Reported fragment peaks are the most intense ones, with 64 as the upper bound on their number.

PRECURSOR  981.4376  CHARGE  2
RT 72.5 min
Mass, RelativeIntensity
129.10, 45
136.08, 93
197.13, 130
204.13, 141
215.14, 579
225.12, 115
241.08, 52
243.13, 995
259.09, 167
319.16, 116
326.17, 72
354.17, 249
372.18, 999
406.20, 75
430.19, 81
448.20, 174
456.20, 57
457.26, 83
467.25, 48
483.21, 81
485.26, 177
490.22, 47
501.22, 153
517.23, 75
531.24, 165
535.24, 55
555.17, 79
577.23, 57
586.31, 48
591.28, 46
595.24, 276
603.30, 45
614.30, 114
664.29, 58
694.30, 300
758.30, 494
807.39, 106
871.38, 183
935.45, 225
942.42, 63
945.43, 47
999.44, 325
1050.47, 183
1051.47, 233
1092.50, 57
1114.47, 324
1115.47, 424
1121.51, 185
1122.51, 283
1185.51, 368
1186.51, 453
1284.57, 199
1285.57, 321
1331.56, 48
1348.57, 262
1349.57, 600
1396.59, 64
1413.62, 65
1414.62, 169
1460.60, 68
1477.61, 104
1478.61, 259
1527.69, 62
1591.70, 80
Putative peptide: LEELEYADGAIYM[Oxidation]EDGK 99%
Modifications: oxidation on M13
Chemical formula: C85H128N18O33S
Theoretical neutral mass: 1960.8612 Da
Precursor error: -0.3 ppm
Matched intensity: 78%
Protein match: ABC transporter I member 10 (KIW84_052005, A0A9D4WQY7)
Residues: 234-250
Protein's organism: Pisum sativum
Residues whose order the peaks leave open: L1-E2, G16-K17
What each peak is:
| m/z | ion |
|---|---|
| 129.10 | y1-H2O |
| 136.08 | imm. Y |
| 204.13 | y2 |
| 215.14 | a2 |
| 225.12 | b2-H2O |
| 241.08 | internal EE-H2O |
| 243.13 | b2 |
| 259.09 | internal EE |
| 319.16 | y3 |
| 354.17 | b3-H2O |
| 372.18 | b3 |
| 406.20 | internal LEY |
| 430.19 | y4-H2O |
| 448.20 | y4 |
| 457.26 | a4 |
| 467.25 | b4-H2O |
| 485.26 | b4 |
| 501.22 | internal EELE |
| 531.24 | y5-CH4SO |
| 535.24 | internal ELEY |
| 555.17 | internal YM[Oxidation]ED |
| 577.23 | y5-H2O |
| 586.31 | a5 |
| 595.24 | y5 |
| 614.30 | b5 |
| 694.30 | y6-CH4SO |
| 758.30 | y6 |
| 807.39 | y7-CH4SO |
| 871.38 | y7 |
| 935.45 | y9-CH4SO |
| 942.42 | y8 |
| 999.44 | y9 |
| 1050.47 | y10-CH4SO |
| 1051.47 | y10-CH4SO isotope |
| 1114.47 | y10 |
| 1115.47 | y10 isotope |
| 1121.51 | y11-CH4SO |
| 1185.51 | y11 |
| 1186.51 | y11 isotope |
| 1284.57 | y12-CH4SO |
| 1348.57 | y12 |
| 1413.62 | y13-CH4SO |
| 1477.61 | y13 |

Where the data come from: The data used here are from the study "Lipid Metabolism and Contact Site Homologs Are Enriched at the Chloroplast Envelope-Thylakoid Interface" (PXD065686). The sample was taken from Lathyrus oleraceus. Sample conditions: material: chloroplast membrane fraction; extract: sucrose gradient membrane fraction, in-gel tryptic digest. enzyme=trypsin. Spectra from Orbitrap Eclipse.